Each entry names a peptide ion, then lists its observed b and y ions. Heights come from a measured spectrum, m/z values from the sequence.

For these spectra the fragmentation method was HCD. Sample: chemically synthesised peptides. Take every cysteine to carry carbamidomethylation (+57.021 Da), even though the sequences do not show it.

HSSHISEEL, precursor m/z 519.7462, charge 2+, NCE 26
BEGIN PEAKS
• 132.10	800 y1
• 225.10	400 b2
• 261.14	1000 y2
• 281.64	400 b5^2+
• 325.16	1100 b6^2+
• 389.68	3301 b7^2+
• 390.19	1200 y3
• 449.19	1300 b4
• 454.20	10000 b8^2+
• 477.22	500 y4
• 562.27	2600 b5
• 649.31	700 b6
• 727.36	200 y6
• 778.35	1200 b7
• 814.39	200 y7
• 901.43	700 y8
• 907.39	1000 b8
END PEAKS

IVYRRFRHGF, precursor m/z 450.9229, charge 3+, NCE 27
BEGIN PEAKS
• 166.09	7500 y1
• 213.16	5000 b2
• 223.11	3750 y2
• 344.72	5000 b5^2+
• 360.17	6250 y3
• 410.22	3750 y6^2+
• 488.27	1250 y7^2+
• 496.30	10000 b7^2+
• 532.32	1250 b4
• 569.80	10000 y8^2+
• 619.34	10000 y9^2+
• 663.34	3750 y5
END PEAKS

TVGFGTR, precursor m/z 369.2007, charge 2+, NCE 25
BEGIN PEAKS
• 175.12	200 y1
• 201.12	1500 b2
• 258.14	200 b3
• 318.68	100 y6^2+
• 333.19	400 y3
• 480.26	400 y4
• 537.28	10000 y5
• 636.35	400 y6
END PEAKS

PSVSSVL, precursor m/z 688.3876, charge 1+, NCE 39
BEGIN PEAKS
• 132.10	353 y1
• 185.09	10000 b2
• 231.17	1412 y2
• 284.16	7529 b3
• 318.20	235 y3
• 371.19	6587 b4
• 405.23	353 y4
• 458.22	3176 b5
• 504.30	235 y5
• 557.29	1059 b6
END PEAKS

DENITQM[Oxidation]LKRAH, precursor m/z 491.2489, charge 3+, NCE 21
BEGIN PEAKS
• 156.08	200 y1
• 245.08	2900 b2
• 359.12	1600 b3
• 386.22	100 y6^2+
• 450.25	600 y7^2+
• 472.20	500 b4
• 500.77	7300 y8^2+
• 557.31	2900 y9^2+
• 614.33	10000 y10^2+
END PEAKS

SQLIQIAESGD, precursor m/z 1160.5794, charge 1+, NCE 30
BEGIN PEAKS
• 191.07	300 y2
• 216.10	5200 b2
• 278.10	600 y3
• 329.18	10000 b3
• 407.14	400 y4
• 442.27	4299 b4
• 478.18	700 y5
• 570.32	3601 b5
• 591.26	800 y6
• 683.41	2300 b6
• 719.32	700 y7
• 754.45	900 b7
• 883.49	500 b8
END PEAKS

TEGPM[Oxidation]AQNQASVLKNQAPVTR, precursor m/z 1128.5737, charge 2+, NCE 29
BEGIN PEAKS
• 175.12	1400 y1
• 276.17	600 y2
• 472.29	6802 y4
• 543.32	2900 y5
• 671.38	2500 y6
• 731.30	800 b7
• 785.43	5698 y7
• 845.35	1200 b8
• 862.97	600 y16^2+
• 913.52	4600 y8
• 985.02	2700 y18^2+
• 1013.53	10000 y19^2+
• 1026.61	4600 y9
• 1125.67	1500 y10
• 1131.47	700 b11
• 1212.71	3701 y11
• 1283.74	3301 y12
• 1343.63	600 b13
• 1411.80	1500 y13
• 1525.84	2600 y14
• 1653.90	1400 y15
• 1724.94	900 y16
END PEAKS

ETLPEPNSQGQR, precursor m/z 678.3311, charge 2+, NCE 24
BEGIN PEAKS
• 175.12	100 y1
• 231.10	700 b2
• 344.18	500 b3
• 360.20	200 y3
• 393.70	900 y7^2+
• 488.26	100 y4
• 506.74	10000 y9^2+
• 563.29	2300 y10^2+
• 570.28	300 b5
• 575.29	200 y5
• 786.39	3701 y7
• 915.43	300 y8
• 1012.48	4500 y9
• 1125.56	100 y10
END PEAKS

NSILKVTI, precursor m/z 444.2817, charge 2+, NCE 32
BEGIN PEAKS
• 132.10	5601 y1
• 202.08	5601 b2
• 233.15	4099 y2
• 315.17	3799 b3
• 332.22	900 y3
• 343.74	300 y6^2+
• 428.25	700 b4
• 460.31	5698 y4
• 573.40	10000 y5
• 655.41	1100 b6
• 686.48	1600 y6
• 773.51	500 y7
END PEAKS

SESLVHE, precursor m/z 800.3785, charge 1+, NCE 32
BEGIN PEAKS
• 217.08	400 b2
• 285.12	10000 y2
• 304.11	1500 b3
• 384.19	2000 y3
• 417.20	1200 b4
• 516.27	700 b5
• 584.30	400 y5
• 653.33	1000 b6
END PEAKS

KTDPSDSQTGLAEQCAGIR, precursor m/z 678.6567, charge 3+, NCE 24
BEGIN PEAKS
• 175.12	4700 y1
• 288.20	1300 y2
• 345.18	1300 b3
• 345.22	3201 y3
• 352.68	1500 y6^2+
• 416.26	2600 y4
• 417.20	1000 y7^2+
• 452.72	2800 y8^2+
• 480.72	1400 b9^2+
• 565.77	5298 b11^2+
• 576.29	6602 y5
• 588.30	900 y11^2+
• 601.29	3701 b12^2+
• 644.29	1300 b6
• 665.81	1801 b13^2+
• 704.35	7402 y6
• 809.85	1200 b15^2+
• 833.39	9502 y7
• 859.38	1500 b8
• 904.43	10000 y8
• 1017.45	6499 b10
• 1074.54	1700 y10
• 1130.53	2900 b11
• 1201.57	1500 b12
END PEAKS